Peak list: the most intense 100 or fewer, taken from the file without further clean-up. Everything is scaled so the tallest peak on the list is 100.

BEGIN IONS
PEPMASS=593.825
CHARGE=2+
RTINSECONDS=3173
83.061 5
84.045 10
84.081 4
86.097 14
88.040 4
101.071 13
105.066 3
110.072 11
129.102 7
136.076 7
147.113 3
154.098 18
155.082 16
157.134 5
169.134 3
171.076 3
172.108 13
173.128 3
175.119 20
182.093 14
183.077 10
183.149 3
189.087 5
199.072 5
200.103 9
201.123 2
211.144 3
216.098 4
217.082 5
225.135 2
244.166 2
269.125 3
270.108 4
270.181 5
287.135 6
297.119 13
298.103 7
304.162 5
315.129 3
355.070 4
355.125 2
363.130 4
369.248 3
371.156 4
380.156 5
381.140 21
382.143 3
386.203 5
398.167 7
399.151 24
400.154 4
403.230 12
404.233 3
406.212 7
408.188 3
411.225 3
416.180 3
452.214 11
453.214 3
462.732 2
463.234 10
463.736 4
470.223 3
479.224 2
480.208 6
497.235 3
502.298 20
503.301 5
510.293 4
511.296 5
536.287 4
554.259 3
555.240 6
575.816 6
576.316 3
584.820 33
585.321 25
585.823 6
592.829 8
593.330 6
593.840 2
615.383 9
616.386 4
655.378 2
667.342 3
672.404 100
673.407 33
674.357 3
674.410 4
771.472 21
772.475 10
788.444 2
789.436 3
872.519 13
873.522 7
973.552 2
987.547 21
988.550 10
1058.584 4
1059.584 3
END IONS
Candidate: QADTVGLVVER
How sure: very strong
Modified residues: none
Formula: C50H87N15O18
Monoisotopic mass: 1185.6354 Da
Cleavages seen: 10 of 10
Taxon: Dicentrarchus labrax
Peak annotations:
y6+: 672.40
parent-H2O++: 584.82
y6+ 13C: 673.41
parent-H2O++ 13C: 585.32
b4-NH3+: 399.15
y9+: 987.55
y7+: 771.47
y4+: 502.30
y1+: 175.12
immonium L/I: 86.10
b2-H2O+: 182.09
a2+: 172.11
b3-H2O+: 297.12
a1+: 101.07
y8+: 872.52
y3+: 403.23
y7+ 13C: 772.48
b2-NH3+: 183.08
y9+ 13C: 988.55
immonium E-H2O: 84.05
y5+: 615.38
b2+: 200.10
y8+ 13C: 873.52
b4-H2O+: 398.17
b3-NH3+: 298.10
parent-H2O++ 13C2: 585.82
a3+: 287.14
b6-NH3+: 555.24
y4+ 13C: 503.30
int(VGL): 270.18
y2+: 304.16
int(DT-H2O): 199.07
int(DT-CO): 189.09
int(DT): 217.08
y3-NH3+: 386.20
y10+: 1058.58
immonium D: 88.04
b4-NH3+ 13C: 400.15
y5+ 13C: 616.39
y6+ 13C2: 674.41
b5-H2O+: 497.24
b7-H2O+: 667.34
b3+: 315.13
int(TV-CO): 173.13
int(VGLV): 369.25
b6-H2O+: 554.26
b4+: 416.18
y10+ 13C: 1059.58
y3+ 13C: 404.23
y6-NH3+: 655.38
int(TV): 201.12

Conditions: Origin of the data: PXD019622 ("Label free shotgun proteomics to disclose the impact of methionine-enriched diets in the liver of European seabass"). The analysed material came from Dicentrarchus labrax. Recorded for this sample: material: liver; time: 85 days of feeding. Cleaved with trypsin. Spectra from Q Exactive.